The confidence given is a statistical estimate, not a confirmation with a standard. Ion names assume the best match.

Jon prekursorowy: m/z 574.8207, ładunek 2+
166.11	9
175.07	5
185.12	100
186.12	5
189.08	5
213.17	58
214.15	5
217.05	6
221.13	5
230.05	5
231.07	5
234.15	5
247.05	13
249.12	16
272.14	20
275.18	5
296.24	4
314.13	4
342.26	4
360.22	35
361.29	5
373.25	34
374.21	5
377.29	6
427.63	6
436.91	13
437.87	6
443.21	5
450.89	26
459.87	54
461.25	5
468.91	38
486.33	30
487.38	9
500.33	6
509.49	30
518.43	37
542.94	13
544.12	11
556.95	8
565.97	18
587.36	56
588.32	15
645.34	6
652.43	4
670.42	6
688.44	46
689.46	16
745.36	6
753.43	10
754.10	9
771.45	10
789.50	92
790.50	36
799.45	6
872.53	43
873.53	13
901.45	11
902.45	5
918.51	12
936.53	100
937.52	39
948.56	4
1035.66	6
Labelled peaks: {"y1": 175.07, "y2": 272.14, "y3": 373.25, "y4": 486.33, "y5": 587.36, "y6": 688.44, "y7": 789.50, "y8": 936.53, "y8++": 468.91, "y9": 1035.66, "y9++": 518.43, "b2": 213.17, "b3": 360.22, "b4": 461.25, "y6-H2O": 670.42, "y7-H2O": 771.45, "y8-H2O": 918.51, "b3-H2O": 342.26, "b4-H2O": 443.21, "b6-H2O": 645.34, "a2": 185.12, "prec-H2O++": 565.97, "b3 isotope": 361.29, "y3 isotope": 374.21, "y4 isotope": 487.38, "y5 isotope": 588.32, "y6 isotope": 689.46, "y7 isotope": 790.50, "y8 isotope": 937.52}
Possible peptides:
#1 IVM[+15.9949]TTTITPR, probability 99%
Elemental formula: C49H89N13O16S | Theoretical neutral mass: 1147.6271 Da | Precursor error: -0.2 ppm | Explained intensity: 69% | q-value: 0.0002 | Order not fixed by the main ion series: none

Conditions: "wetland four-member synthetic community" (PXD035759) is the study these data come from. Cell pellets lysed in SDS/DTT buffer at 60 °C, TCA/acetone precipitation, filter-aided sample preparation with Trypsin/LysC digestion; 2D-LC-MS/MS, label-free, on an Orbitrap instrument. Recorded for this sample: organism: Ruminiclostridium cellulolyticum + Desulfovibrio vulgaris + Methanospirillum hungatei + Methanosaeta concilii; strain: H10 + Hildenborough + JF-1 + GP6; material: cells (quad-culture cell pellet); medium: modified VM medium with 10 g/L cellulose. Digestion protease: trypsin. Data were collected with HCD fragmentation on LTQ Orbitrap Elite. MS2 resolution: low (0.5 m/z tolerance).